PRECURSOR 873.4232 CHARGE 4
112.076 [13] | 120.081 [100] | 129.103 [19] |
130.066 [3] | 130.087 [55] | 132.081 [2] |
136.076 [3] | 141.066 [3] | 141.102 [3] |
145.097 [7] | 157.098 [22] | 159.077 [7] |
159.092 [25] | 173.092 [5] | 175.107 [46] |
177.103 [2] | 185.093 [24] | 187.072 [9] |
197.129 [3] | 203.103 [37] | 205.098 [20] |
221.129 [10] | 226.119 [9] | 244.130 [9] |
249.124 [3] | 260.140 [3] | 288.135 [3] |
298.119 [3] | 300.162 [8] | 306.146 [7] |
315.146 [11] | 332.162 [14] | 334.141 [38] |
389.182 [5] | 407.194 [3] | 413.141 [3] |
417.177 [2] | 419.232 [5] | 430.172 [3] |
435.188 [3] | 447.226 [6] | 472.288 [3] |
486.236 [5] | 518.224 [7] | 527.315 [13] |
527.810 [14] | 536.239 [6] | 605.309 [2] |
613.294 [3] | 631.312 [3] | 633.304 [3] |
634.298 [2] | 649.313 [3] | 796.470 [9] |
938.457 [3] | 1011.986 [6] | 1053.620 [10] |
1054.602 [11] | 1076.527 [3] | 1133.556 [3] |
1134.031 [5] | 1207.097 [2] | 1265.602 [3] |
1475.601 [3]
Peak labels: [(120.081, "F immonium"), (136.076, "Y immonium"), (159.077, "int GE-CO"), (159.092, "W immonium"), (175.107, "a2"), (177.103, "int FG-CO"), (185.093, "b2-H2O"), (187.072, "int GE"), (197.129, "int PV"), (203.103, "b2"), (205.098, "int FG"), (221.129, "int TF-CO"), (226.119, "int QP"), (249.124, "int TF"), (288.135, "int TFG-H2O"), (306.146, "int TFG"), (315.146, "int WQ"), (332.162, "b3-H2O"), (334.141, "int FGE"), (389.182, "b4-H2O"), (407.194, "b4"), (435.188, "int TFGE"), (447.226, "int FGEI"), (472.288, "y4"), (486.236, "int GEIW"), (518.224, "b5-H2O"), (527.315, "y9++"), (536.239, "b5"), (631.312, "b6-H2O"), (649.313, "b6"), (796.470, "y7"), (938.457, "y16++"), (1011.986, "y17++"), (1053.620, "y9"), (1076.527, "b27+++")]
Proposed sequence: TTFGEIWQNFNKFGPTEYC[Carbamidomethyl]N[Deamidated]TRPVQPISR picked at isotope +2 (probable)
Molecular formula: C157H230N42O47S | Matched intensity: 68% | Backbone bonds with an ion: 10 of 28 | Neutral mass: 3489.664 Da (M+2 peak) | Stretches of unproven order: F3-G4, W7-K12, G14-N20, T21-R22, P23-Q25, P26-I27, S28-R29

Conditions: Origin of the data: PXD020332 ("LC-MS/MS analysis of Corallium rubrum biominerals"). The sample was prepared from Corallium rubrum. Experimental condition: material: sclerites; extract: insoluble organic matrix (acetic acid insoluble); setting: aquarium-cultured colonies, 18 °C seawater. Digestion protease: trypsin. Instrument = Q Exactive HF.